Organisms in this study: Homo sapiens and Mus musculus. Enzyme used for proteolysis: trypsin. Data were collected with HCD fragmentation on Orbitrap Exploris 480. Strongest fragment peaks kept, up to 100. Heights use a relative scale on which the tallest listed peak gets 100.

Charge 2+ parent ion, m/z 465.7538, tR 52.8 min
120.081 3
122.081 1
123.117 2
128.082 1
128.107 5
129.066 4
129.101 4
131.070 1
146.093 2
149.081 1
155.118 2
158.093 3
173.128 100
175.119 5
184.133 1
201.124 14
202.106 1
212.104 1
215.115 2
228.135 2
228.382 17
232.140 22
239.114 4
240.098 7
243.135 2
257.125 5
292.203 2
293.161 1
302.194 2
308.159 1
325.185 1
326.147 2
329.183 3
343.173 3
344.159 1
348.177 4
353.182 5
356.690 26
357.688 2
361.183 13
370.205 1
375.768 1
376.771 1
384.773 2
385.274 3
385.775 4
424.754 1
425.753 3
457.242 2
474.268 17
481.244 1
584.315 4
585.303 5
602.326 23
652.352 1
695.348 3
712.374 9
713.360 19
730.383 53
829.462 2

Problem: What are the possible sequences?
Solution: TVQQGEIR (prob. 95%)

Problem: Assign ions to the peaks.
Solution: 158.093 [y1-17]; 173.128 [a2]; 175.119 [y1]; 201.124 [b2]; 228.135 [internal VQ]; 243.135 [internal EI]; 257.125 [internal QQ]; 329.183 [b3]; 356.690 [y6-18^2+]; 457.242 [b4]; 474.268 [y4]; 584.315 [y5-18]; 585.303 [y5-17]; 602.326 [y5]; 712.374 [y6-18]; 713.360 [y6-17]; 730.383 [y6]; 829.462 [y7]

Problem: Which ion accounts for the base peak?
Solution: For m/z 173.128, the assignment is a2: the first 2 residues (TV), charge 1+, minus CO.